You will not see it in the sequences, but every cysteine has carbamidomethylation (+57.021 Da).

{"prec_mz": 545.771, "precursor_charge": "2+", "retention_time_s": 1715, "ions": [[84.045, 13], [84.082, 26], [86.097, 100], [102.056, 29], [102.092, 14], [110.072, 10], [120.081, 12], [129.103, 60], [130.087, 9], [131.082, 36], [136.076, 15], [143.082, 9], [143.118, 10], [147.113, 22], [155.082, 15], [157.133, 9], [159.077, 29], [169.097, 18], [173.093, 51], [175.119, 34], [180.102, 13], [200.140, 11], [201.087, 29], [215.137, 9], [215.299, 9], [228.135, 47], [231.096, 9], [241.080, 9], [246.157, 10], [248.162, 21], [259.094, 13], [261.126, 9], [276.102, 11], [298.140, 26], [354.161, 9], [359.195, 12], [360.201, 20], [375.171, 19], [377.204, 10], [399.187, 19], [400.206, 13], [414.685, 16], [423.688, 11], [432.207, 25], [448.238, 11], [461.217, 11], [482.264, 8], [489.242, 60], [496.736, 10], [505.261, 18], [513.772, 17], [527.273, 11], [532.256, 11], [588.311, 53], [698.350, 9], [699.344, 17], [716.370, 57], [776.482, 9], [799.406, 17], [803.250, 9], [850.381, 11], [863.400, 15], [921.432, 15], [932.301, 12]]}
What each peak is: {"84.045": "E-H2O immonium", "86.097": "L/I immonium", "102.056": "E immonium", "175.119": "y_1", "200.140": "a_3", "228.135": "b_3", "246.157": "y_2", "360.201": "y_3", "375.171": "b_4", "400.206": "y_7-CH4SO²⁺", "432.207": "y_7²⁺", "489.242": "y_4", "513.772": "precursor-CH4SO²⁺", "588.311": "y_5", "699.344": "y_6-NH3", "716.370": "y_6", "799.406": "y_7-CH4SO", "863.400": "y_7"}
Proposed sequence: GGLM[Oxidation]QVENAR (0.99)
Elemental formula: C43H75N15O16S; Monoisotopic mass: 1089.5237 Da; Bond coverage: 7 of 9; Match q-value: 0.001; From protein: Glucose-methanol-choline oxidoreductase N-terminal domain-containing protein (Esi_0003_0214, D7FW40); Position in protein: 195-204; Observed mass: 1089.527 Da; Stretches of unproven order: G1-L3

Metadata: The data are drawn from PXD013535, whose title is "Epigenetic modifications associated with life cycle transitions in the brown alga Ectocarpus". Sample from Ectocarpus siliculosus. Experimental condition: strain: Ec32; material: histones from isolated nuclei; extract: acid-extracted histones, SDS-PAGE gel band, protease digest. Digestion protease: trypsin. Instrument: Q Exactive HF-X; fragmentation: HCD.